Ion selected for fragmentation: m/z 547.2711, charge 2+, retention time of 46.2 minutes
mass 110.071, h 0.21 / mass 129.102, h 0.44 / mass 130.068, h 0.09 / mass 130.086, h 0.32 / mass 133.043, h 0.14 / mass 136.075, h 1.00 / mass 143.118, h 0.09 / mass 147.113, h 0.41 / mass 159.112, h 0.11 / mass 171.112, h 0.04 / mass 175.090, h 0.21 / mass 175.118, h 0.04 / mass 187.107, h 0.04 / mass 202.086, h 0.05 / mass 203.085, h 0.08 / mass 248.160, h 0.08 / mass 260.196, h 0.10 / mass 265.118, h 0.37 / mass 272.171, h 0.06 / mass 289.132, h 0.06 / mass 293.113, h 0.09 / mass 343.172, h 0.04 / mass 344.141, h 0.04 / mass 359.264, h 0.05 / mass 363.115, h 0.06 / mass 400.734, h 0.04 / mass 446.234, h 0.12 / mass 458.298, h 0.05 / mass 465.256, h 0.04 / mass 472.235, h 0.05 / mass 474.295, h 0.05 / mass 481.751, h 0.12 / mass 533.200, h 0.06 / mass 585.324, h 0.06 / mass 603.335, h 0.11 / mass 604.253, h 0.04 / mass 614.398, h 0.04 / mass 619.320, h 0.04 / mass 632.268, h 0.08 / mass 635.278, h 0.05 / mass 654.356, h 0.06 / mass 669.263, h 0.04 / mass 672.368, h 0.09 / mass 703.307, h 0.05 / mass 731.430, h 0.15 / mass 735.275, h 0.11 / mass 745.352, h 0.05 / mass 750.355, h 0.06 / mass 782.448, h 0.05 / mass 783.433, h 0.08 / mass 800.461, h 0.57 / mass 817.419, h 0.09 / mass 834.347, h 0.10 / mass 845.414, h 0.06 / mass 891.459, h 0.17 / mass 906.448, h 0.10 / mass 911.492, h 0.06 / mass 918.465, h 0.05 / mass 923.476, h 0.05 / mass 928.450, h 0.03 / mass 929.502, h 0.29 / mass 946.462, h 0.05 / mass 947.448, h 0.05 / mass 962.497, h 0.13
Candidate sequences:
  MAC[Carbamidomethyl]KEDVLK, 0.99
Chemical formula: C45H80N12O15S2
Calculated mass: 1092.5308 Da
Precursor mass error: -2.8 ppm
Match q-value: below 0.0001
Source protein: Golgi apparatus protein 1 (Glg1, Q61543)
Position in protein: 753-761
Residues whose order the peaks leave open: none
Peaks accounted for:
129.102	y1-H2O
130.086	y1-NH3
133.043	immonium C(cam)
147.113	y1
175.090	a2
203.085	b2
260.196	y2
359.264	y3
363.115	b3
446.234	y7^2
474.295	y4
481.751	y8^2
533.200	int C[Carbamidomethyl]KED
585.324	y5-H2O
603.335	y5
731.430	y6
735.275	b6
834.347	b7
891.459	y7
962.497	y8

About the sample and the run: The analysed material came from Mus musculus. The enzyme used for digestion was trypsin. Acquired on Orbitrap Exploris 480 with HCD.